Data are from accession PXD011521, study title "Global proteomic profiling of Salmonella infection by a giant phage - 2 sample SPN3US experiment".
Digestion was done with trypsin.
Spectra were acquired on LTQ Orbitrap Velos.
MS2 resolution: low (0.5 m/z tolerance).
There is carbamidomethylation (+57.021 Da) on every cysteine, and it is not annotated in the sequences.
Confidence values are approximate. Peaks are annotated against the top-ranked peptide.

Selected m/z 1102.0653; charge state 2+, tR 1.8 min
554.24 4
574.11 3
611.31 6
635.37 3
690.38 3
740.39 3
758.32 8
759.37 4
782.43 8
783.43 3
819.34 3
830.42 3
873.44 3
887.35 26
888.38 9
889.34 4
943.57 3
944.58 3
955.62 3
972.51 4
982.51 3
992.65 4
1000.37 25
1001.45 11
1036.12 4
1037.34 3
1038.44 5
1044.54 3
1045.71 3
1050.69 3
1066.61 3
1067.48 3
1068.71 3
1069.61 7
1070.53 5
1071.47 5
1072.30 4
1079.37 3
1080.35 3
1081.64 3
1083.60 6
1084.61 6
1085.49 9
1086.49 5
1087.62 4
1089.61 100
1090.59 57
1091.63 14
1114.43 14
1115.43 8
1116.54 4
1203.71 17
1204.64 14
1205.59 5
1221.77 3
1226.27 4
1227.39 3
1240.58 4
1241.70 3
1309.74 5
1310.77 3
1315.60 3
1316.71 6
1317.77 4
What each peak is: 1089.61: y9 | 1090.59: y9 M+1 | 887.35: b8 | 1000.37: b9 | 1203.71: y10 | 1114.43: b10 | 1204.64: y10 M+1 | 1001.45: b9 M+1 | 888.38: b8 M+1 | 782.43: y6 | 1115.43: b10 M+1 | 758.32: b7 | 611.31: b6 | 1316.71: y11 | 992.65: y8 | 554.24: b5 | 1317.77: y11 M+1 | 759.37: b7 M+1 | 982.51: b9-H2O | 783.43: y6 M+1 | 635.37: y5 | 740.39: b7-H2O
Top candidate: (+26.02)-LGVEEGM(+15.99)ELNPPIFDLFLK (high, 85%)
Modified residues: an acetaldehyde adduct on the N-terminus and oxidation on M7
Bond coverage: 9 of 18
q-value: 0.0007
Precursor neutral mass: 2202.116 Da